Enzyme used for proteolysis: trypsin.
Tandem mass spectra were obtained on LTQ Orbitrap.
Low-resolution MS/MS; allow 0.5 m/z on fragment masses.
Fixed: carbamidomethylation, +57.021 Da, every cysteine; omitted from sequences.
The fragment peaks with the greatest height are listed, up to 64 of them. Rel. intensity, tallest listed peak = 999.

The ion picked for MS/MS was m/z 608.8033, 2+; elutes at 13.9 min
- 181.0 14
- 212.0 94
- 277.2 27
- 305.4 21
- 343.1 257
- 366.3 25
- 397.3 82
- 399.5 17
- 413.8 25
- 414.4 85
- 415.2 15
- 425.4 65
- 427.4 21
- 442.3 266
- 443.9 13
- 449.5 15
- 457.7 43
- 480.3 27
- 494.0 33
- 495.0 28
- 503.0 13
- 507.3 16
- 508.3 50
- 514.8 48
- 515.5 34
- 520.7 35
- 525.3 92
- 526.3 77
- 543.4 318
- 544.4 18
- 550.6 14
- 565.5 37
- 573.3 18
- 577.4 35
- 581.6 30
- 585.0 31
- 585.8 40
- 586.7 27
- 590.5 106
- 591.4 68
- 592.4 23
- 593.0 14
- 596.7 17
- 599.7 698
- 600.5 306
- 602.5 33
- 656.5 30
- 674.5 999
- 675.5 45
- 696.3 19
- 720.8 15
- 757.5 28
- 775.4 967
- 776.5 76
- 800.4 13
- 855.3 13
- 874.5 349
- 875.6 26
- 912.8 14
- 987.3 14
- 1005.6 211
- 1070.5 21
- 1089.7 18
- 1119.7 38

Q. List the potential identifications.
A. PNMVTPGSQSAK
How sure: 99%

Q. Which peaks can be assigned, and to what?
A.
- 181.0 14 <unassigned>
- 212.0 94 <b2>
- 277.2 27 <unassigned>
- 305.4 21 <y3>
- 343.1 257 <b3>
- 366.3 25 <unassigned>
- 397.3 82 <unassigned>
- 399.5 17 <unassigned>
- 413.8 25 <unassigned>
- 414.4 85 <a4>
- 415.2 15 <unassigned>
- 425.4 65 <b4-NH3>
- 427.4 21 <unassigned>
- 442.3 266 <b4>
- 443.9 13 <unassigned>
- 449.5 15 <unassigned>
- 457.7 43 <unassigned>
- 480.3 27 <unassigned>
- 494.0 33 <unassigned>
- 495.0 28 <unassigned>
- 503.0 13 <unassigned>
- 507.3 16 <unassigned>
- 508.3 50 <unassigned>
- 514.8 48 <unassigned>
- 515.5 34 <unassigned>
- 520.7 35 <unassigned>
- 525.3 92 <b5-H2O>
- 526.3 77 <unassigned>
- 543.4 318 <b5>
- 544.4 18 <b5 isotope>
- 550.6 14 <unassigned>
- 565.5 37 <unassigned>
- 573.3 18 <unassigned>
- 577.4 35 <y6>
- 581.6 30 <unassigned>
- 585.0 31 <unassigned>
- 585.8 40 <unassigned>
- 586.7 27 <unassigned>
- 590.5 106 <unassigned>
- 591.4 68 <unassigned>
- 592.4 23 <unassigned>
- 593.0 14 <unassigned>
- 596.7 17 <unassigned>
- 599.7 698 <prec-H2O^2+>
- 600.5 306 <unassigned>
- 602.5 33 <unassigned>
- 656.5 30 <y7-H2O>
- 674.5 999 <y7>
- 675.5 45 <y7 isotope>
- 696.3 19 <unassigned>
- 720.8 15 <unassigned>
- 757.5 28 <y8-H2O>
- 775.4 967 <y8>
- 776.5 76 <y8 isotope>
- 800.4 13 <unassigned>
- 855.3 13 <unassigned>
- 874.5 349 <y9>
- 875.6 26 <y9 isotope>
- 912.8 14 <unassigned>
- 987.3 14 <unassigned>
- 1005.6 211 <y10>
- 1070.5 21 <b11>
- 1089.7 18 <unassigned>
- 1119.7 38 <y11>